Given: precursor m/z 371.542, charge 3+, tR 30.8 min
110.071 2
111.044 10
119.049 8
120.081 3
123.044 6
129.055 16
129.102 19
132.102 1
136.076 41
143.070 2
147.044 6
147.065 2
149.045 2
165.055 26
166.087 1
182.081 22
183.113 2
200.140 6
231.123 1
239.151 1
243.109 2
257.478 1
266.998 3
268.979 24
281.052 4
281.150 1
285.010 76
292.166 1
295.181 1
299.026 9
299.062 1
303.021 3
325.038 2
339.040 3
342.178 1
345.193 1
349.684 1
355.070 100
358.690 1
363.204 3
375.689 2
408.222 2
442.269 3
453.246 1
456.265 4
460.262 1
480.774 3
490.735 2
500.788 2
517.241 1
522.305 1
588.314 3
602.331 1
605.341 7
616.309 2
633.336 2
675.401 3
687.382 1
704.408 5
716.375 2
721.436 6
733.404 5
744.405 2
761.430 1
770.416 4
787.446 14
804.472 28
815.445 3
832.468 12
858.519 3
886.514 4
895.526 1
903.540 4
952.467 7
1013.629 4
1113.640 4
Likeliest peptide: AKYKNQVVY 99%
Chemical formula: C52H81N13O14
Matched intensity: 25%
Cleavages seen: 6 of 8
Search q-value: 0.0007
Protein: Integrator complex subunit 10 (INTS10, Q9NVR2)
Organism: Homo sapiens
Order not fixed by the main ion series: A1-K2, K4-N5
Peak labels: 136.076 is imm. Y, 804.472 is a(7), 182.081 is y(1), 832.468 is b(7), 605.341 is b(5), 200.140 is b(2), 733.404 is b(6), 588.314 is b(5)-NH3, 815.445 is b(7)-NH3, 363.204 is b(3), 408.222 is b(7)-NH3++, 716.375 is b(6)-NH3, 183.113 is b(2)-NH3, 358.690 is b(6)-NH3++, 345.193 is b(3)-H2O, 281.150 is y(2)

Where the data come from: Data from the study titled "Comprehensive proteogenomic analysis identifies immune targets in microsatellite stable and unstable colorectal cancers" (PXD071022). Organism(s): Homo sapiens. Data were acquired on peptides that had not been treated with a protease. MS/MS acquired on Orbitrap Ascend.